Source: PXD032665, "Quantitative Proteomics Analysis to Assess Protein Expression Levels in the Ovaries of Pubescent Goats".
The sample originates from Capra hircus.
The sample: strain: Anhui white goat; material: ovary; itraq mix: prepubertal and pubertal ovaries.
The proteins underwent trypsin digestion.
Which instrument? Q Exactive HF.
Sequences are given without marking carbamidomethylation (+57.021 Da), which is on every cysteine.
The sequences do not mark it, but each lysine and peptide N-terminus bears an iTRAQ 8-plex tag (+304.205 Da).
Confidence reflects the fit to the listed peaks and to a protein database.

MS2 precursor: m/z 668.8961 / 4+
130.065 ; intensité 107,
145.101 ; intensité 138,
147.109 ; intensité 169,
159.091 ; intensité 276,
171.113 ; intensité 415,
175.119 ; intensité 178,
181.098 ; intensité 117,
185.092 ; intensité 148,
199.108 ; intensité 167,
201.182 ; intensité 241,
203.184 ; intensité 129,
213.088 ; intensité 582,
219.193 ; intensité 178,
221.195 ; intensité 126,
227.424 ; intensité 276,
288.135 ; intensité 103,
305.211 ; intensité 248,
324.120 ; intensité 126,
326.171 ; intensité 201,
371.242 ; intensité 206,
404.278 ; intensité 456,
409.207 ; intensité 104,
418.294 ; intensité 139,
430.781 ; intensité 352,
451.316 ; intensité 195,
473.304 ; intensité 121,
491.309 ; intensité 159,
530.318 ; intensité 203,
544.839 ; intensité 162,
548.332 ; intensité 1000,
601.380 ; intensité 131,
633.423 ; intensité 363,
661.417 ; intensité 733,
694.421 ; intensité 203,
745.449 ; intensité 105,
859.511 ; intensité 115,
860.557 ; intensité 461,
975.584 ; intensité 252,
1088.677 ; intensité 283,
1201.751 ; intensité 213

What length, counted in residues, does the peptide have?
19 residues.

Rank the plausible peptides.
VSGLPTPDLTWLLDGKPVR (high, 99%)

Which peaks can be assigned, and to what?
- imm W, 159.091
- internal-GL, 171.113
- y1, 175.119
- internal-PT-H2O, 181.098
- internal-PD-CO, 185.092
- internal-PT, 199.108
- internal-PD, 213.088
- internal-TW, 288.135
- intact tag, 305.211
- internal-PDL, 326.171
- y3, 371.242
- b1, 404.278
- y5(2+), 430.781
- b2-H2O, 473.304
- b2, 491.309
- b3-H2O, 530.318
- y7(2+), 544.839
- b3, 548.332
- y8(2+), 601.380
- a4, 633.423
- b4, 661.417
- y9(2+), 694.421
- b6, 859.511
- y5, 860.557
- y6, 975.584
- y7, 1088.677
- y8, 1201.751

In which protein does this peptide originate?
Palladin (PALLD, A0A452G6Q2), residues 1120 to 1138; the same sequence is also encoded elsewhere (other genes: 1).

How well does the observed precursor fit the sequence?
The theoretical value, m/z 668.8953, yields a relative error of +1.1 ppm.